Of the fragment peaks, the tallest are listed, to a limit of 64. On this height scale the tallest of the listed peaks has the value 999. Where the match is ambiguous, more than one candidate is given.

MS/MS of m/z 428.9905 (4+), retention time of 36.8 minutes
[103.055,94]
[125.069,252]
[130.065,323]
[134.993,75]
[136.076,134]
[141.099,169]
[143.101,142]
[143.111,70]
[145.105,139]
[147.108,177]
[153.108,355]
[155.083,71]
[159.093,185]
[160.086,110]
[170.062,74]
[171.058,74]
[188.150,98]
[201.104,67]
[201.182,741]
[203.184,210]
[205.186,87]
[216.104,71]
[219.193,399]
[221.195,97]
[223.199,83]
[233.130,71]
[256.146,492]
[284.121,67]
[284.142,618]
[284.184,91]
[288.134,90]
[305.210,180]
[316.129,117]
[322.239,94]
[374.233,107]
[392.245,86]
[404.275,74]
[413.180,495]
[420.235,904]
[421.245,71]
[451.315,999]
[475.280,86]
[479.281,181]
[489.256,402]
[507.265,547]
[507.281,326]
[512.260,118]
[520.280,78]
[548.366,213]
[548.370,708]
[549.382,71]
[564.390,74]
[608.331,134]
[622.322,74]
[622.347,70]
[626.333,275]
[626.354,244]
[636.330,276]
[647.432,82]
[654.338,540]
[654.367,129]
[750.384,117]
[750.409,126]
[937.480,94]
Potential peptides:
  [iTRAQ8plex]-DSFPWEVPK[iTRAQ8plex]: high, 99%
PTMs: an iTRAQ 8-plex tag on the N-terminus and an iTRAQ 8-plex tag on K9
Formula: C67[13C]14H121N17[15N]2O21
Intensity explained: 43%
Cleavages seen: 7 of 8
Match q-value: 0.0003
From protein: S-adenosylmethionine synthase isoform type-2 (Mat2a, Q3THS6)
Residues: 383-391
Observed mass: 1711.933 Da
Order not shown by the fragments: P4-W5
Matched peaks: 159.093 -> imm W | 305.210 -> whole tag | 392.245 -> a1 | 413.180 -> int PWE | 420.235 -> b1 | 451.315 -> y1 | 479.281 -> a2 | 489.256 -> b2-18 | 507.265 -> b2 | 548.370 -> y2 | 626.354 -> a3 | 636.330 -> b3-18 | 647.432 -> y3 | 654.338 -> b3 | 937.480 -> b5

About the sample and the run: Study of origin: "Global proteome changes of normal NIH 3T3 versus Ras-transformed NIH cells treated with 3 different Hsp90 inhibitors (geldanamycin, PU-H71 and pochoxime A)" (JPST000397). The sample derives from Mus musculus. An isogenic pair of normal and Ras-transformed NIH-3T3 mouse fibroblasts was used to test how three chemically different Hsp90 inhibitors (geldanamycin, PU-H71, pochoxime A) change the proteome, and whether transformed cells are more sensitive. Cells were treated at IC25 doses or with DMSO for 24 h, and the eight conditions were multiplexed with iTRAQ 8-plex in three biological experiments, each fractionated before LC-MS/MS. Experimental condition: material: cultured fibroblast cells; time: 24 h treatment; medium: DMEM with 10% fetal bovine serum; mixed in run: normal NIH-3T3 and Ras-transformed NIH-3T3 cells treated with vehicle (DMSO), geldanamycin, PU-H71 or pochoxime A. Digestion protease: trypsin. The peptides were measured on TripleTOF 5600.